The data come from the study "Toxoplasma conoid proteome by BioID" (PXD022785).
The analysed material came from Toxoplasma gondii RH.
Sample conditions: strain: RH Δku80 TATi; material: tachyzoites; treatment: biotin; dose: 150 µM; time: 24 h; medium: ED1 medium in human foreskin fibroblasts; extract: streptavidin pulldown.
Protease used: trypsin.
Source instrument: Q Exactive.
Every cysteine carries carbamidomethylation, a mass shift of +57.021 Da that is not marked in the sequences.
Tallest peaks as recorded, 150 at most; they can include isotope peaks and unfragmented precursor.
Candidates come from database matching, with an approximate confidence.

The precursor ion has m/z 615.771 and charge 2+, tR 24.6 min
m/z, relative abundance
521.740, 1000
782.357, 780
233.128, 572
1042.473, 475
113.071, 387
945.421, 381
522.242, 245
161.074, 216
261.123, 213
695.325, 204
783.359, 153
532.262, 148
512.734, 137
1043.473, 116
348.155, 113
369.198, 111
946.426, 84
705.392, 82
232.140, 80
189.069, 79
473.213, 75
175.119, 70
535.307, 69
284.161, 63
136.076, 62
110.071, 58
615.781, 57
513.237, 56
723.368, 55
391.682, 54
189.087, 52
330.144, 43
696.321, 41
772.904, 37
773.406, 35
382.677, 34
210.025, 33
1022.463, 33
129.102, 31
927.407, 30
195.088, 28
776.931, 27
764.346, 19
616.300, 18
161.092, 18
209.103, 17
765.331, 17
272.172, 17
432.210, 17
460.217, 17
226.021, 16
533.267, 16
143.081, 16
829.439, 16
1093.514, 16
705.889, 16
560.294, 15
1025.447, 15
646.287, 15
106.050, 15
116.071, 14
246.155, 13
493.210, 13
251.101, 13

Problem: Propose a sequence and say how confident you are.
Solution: GMPYSYYHGR
Est. probability: 0.99
Also possible: n/a

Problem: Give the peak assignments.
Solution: y1 +R (175.119) | y2 +G (232.140) | y3 +H (369.198) | y4 +Y (532.262) | y5 +Y (695.325) | y6 +S (782.357) | y6²⁺ (391.682) | y7 +Y (945.421) | y7²⁺ (473.213) | y8 +P (1042.473) | y8²⁺ (521.740) | b2 +GM (189.069) | y6-H2O (764.346) | y6-NH3 (765.331) | y6-H2O²⁺ (382.677) | y7-H2O (927.407) | y8-NH3 (1025.447) | y8-H2O²⁺ (512.734) | a2 (161.074) | internal-HG (195.088) | internal-PY-CO (233.128) | internal-YS (251.101) | internal-PY (261.123) | internal-PYS-H2O (330.144) | internal-PYS (348.155) | imm. H (110.071) | imm. Y (136.076) | y8-H2O²⁺+i (513.237) | y8²⁺+i (522.242) | y4+i (533.267) | y6+i (783.359) | y7+i (946.426) | y8+i (1043.473)